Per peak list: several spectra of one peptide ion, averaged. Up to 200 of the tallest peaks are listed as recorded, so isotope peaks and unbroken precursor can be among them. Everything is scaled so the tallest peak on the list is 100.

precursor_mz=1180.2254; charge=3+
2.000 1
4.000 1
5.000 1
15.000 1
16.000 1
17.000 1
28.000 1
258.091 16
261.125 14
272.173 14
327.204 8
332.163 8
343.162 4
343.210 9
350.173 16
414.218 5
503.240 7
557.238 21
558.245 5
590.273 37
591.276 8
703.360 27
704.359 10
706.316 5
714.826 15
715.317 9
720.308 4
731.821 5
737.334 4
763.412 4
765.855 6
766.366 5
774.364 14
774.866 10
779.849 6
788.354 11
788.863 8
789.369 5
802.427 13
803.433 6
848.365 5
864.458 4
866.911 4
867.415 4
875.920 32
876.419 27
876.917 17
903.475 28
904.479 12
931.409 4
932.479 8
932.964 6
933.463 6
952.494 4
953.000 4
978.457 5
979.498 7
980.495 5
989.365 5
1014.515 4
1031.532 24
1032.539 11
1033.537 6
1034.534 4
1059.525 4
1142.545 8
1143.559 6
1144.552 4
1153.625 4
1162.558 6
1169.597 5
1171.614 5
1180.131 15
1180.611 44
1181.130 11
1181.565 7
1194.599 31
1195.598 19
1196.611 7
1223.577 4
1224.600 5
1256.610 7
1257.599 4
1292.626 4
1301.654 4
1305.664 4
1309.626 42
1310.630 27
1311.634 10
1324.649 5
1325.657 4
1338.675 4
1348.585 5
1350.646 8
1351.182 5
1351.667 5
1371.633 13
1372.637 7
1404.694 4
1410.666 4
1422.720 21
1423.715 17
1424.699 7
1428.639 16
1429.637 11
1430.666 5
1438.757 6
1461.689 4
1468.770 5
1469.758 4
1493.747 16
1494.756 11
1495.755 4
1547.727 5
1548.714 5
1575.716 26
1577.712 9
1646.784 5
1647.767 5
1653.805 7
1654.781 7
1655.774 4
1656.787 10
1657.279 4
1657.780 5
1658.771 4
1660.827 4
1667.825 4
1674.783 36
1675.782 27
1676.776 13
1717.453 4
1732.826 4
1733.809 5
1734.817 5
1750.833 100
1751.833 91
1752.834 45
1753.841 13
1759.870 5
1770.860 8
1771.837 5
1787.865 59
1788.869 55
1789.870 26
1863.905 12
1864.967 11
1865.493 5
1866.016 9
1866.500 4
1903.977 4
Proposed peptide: VNLIGEHTDYN[Deamidated]DGFVLPC[Carbamidomethyl]AIDYQTVISC[Carbamidomethyl]APR
Est. probability: 0.99
Also possible: -
Chemical formula: C155H236N40O51S2; Bond coverage: 20 of 30; From protein: Galactokinase (galK, P0A6T3); Location: 29-59; Order not shown by the fragments: V1-L3, I4-H7, N11-G13, F14-V15, P17-C18, P30-R31
Assigned peaks:
  258.09 internal PC[Carbamidomethyl]
  272.17 y2
  327.20 b3
  343.21 y3
  503.24 y4
  557.24 internal PC[Carbamidomethyl]AID
  558.25 internal PC[Carbamidomethyl]AID isotope
  590.27 y5
  591.28 y5 isotope
  703.36 y6
  704.36 y6 isotope
  706.32 b13-18^2+
  715.32 b13^2+
  720.31 internal PC[Carbamidomethyl]AIDY
  763.41 b7
  779.85 b14-18^2+
  802.43 y7
  803.43 y7 isotope
  864.46 b8
  866.91 y15-18^2+
  867.42 y15-18^2+ isotope
  875.92 y15^2+
  876.42 y15^2+ isotope
  876.92 y15^2+ 2nd isotope
  903.48 y8
  904.48 y8 isotope
  979.50 b9
  980.50 b9 isotope
  1014.52 y9-17
  1031.53 y9
  1032.54 y9 isotope
  1033.54 y9 2nd isotope
  1034.53 y9 3rd isotope
  1142.55 b10
  1143.56 b10 isotope
  1144.55 b10 2nd isotope
  1194.60 y10
  1195.60 y10 isotope
  1196.61 y10 2nd isotope
  1309.63 y11
  1310.63 y11 isotope
  1311.63 y11 2nd isotope
  1404.69 y12-18
  1422.72 y12
  1423.72 y12 isotope
  1424.70 y12 2nd isotope
  1493.75 y13
  1494.76 y13 isotope
  1495.76 y13 2nd isotope
  1654.78 y29-17^2+
  1732.83 y15-18
  1733.81 y15-17
  1734.82 y15-17 isotope
  1750.83 y15
  1751.83 y15 isotope
  1752.83 y15 2nd isotope
  1753.84 y15 3rd isotope
  1770.86 b16-18
  1771.84 b16-17
  1863.91 y16

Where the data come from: The origin of the sample is Escherichia coli. Which fragmentation method? HCD.